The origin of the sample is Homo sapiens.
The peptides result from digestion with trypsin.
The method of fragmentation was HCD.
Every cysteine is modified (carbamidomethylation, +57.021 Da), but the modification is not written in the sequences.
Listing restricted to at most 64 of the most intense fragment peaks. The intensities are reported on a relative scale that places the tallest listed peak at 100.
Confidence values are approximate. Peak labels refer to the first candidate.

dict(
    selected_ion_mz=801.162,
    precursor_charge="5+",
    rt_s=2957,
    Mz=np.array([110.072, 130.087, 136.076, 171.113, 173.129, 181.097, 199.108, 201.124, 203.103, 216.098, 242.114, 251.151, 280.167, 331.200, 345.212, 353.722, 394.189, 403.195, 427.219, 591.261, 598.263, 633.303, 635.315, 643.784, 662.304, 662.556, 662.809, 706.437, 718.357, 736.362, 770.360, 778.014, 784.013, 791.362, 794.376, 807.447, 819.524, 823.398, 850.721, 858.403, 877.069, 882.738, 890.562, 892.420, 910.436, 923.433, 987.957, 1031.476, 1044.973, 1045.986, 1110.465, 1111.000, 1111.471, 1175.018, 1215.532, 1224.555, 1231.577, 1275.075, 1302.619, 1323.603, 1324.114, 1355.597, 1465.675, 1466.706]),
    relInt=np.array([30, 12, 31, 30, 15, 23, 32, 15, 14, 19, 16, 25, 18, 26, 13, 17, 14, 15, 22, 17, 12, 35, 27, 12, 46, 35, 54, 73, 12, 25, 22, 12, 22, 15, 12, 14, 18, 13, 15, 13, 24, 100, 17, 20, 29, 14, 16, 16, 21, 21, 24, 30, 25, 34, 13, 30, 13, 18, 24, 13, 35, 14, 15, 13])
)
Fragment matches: 882.738 [y23+++] | 1324.114 [y23++ isotope] | 633.303 [y6+] | 1175.018 [y20++] | 199.108 [int. PT] | 136.076 [imm. Y] | 1224.555 [y21++] | 171.113 [int. PT-CO] | 110.072 [imm. H] | 910.436 [b9+] | 635.315 [b6+] | 331.200 [y3+] | 251.151 [b2+] | 736.362 [b7+] | 1302.619 [y12+] | 181.097 [int. PT-H2O] | 770.360 [y7+] | 427.219 [int. PTVE] | 1044.973 [y18++] | 892.420 [b9-H2O+] | 216.098 [int. SGA] | 1275.075 [y22++] | 1031.476 [y9+] | 1465.675 [y13+] | 403.195 [b8-H2O++] | 201.124 [int. TV] | 173.129 [int. TV-CO] | 1215.532 [y21-H2O++] | 1231.577 [y11+] | 1323.603 [y23++] | 823.398 [b8+] | 130.087 [y1-NH3+] | 718.357 [b7-H2O+]
Leading candidate: LHGPTETSSCSGAAPTVEMDEELHYASLNFHGMNPSK [almost certain, 99%]
PTMs: only the fixed ones
Share of listed intensity explained: 55%
Bonds covered: 17 of 36
Protein match: Myeloid cell surface antigen CD33 (CD33, P20138)
Protein positions: 316-352
Species: Homo sapiens
Measured neutral mass: 4000.774 Da
Residues whose order the peaks leave open: L1-H2, G3-E6, C10-A14, E18-M19, D20-H24, S27-L28, N29-F30, G32-N34, P35-K37